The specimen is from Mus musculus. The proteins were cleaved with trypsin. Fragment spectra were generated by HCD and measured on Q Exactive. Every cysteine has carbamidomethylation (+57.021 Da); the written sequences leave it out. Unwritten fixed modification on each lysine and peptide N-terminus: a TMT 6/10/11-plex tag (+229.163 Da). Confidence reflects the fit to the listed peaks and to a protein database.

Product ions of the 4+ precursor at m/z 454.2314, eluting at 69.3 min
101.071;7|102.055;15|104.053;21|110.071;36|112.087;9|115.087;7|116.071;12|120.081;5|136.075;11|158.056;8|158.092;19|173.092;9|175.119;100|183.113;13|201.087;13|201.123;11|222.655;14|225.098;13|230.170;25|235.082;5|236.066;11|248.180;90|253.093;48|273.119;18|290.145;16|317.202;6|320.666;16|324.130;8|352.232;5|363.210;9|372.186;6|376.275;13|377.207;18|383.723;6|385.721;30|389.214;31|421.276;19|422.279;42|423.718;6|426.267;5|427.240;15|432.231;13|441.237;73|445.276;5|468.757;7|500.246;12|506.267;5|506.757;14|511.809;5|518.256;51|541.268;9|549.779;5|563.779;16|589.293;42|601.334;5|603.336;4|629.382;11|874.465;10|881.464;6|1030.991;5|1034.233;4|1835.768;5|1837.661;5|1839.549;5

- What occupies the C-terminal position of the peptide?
  That is arginine (R).

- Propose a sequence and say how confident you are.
  DHASIQMNVAEVDR (99%)

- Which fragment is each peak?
  101.071 imm. Q; 102.055 imm. E; 104.053 imm. M; 110.071 imm. H; 112.087 imm. R-NH3; 158.092 y1-NH3; 173.092 AE-CO internal; 175.119 y1; 183.113 SI-H2O internal; 201.087 AE internal; 201.123 SI internal; 230.170 cleaved tag; 273.119 y2-NH3; 290.145 y2; 317.202 a1; 320.666 b4²⁺; 372.186 y3-NH3; 377.207 b5²⁺; 389.214 y3; 432.231 b6-H2O²⁺; 441.237 b6²⁺; 500.246 y4-H2O; 506.757 b7²⁺; 518.256 y4; 563.779 b8²⁺; 589.293 y5; 881.464 b6

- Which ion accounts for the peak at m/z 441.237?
  That peak, m/z 441.237, is b6²⁺: the first 6 residues (DHASIQ), charge 2+.

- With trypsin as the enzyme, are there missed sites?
  No.

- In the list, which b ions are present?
  b4, b5, b6, b7 and b8.

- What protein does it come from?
  Small ribosomal subunit protein eS21 (Rps21, Q9CQR2), residues 28 to 41 (not unique: other genes encoding it, 1).